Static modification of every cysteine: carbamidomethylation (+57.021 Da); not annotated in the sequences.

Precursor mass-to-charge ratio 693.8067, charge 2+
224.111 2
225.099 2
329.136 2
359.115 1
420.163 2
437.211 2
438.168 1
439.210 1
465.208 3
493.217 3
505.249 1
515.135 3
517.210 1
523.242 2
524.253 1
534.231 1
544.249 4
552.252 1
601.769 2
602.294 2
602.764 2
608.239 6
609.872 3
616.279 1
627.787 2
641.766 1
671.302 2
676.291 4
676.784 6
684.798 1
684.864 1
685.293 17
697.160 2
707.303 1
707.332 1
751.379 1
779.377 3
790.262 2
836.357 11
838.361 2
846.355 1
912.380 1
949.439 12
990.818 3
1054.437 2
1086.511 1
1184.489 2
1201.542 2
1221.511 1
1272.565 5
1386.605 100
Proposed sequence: NAN(+0.98)HIEVDCSAR
P(correct): 95%
Modifications: deamidation on N3 | Monoisotopic mass: 1385.5994 Da | Precursor error: -0.4 ppm | Backbone bonds with an ion: 9 of 11 | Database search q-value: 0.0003 | Residues the ladder does not order: S10-R12
Identified fragments: 1386.605 (precursor), 685.293 (precursor-17^2), 949.439 (y8), 836.357 (y7), 608.239 (y5), 1272.565 (y11), 779.377 (b7), 493.217 (y4), 1054.437 (b9), 437.211 (AN(+0.98)HI internal), 627.787 (y11-18^2), 420.163 (b4-18), 1184.489 (y10-17), 1201.542 (y10), 684.798 (precursor-18^2), 438.168 (b4), 534.231 (b5-17), 707.303 (y6), 1086.511 (y9)

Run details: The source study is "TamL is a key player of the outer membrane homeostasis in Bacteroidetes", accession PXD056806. Sample origin: Flavobacterium johnsoniae. Sample details: medium: CYE medium. Protease for the digest: trypsin. The instrument in this experiment was timsTOF Pro.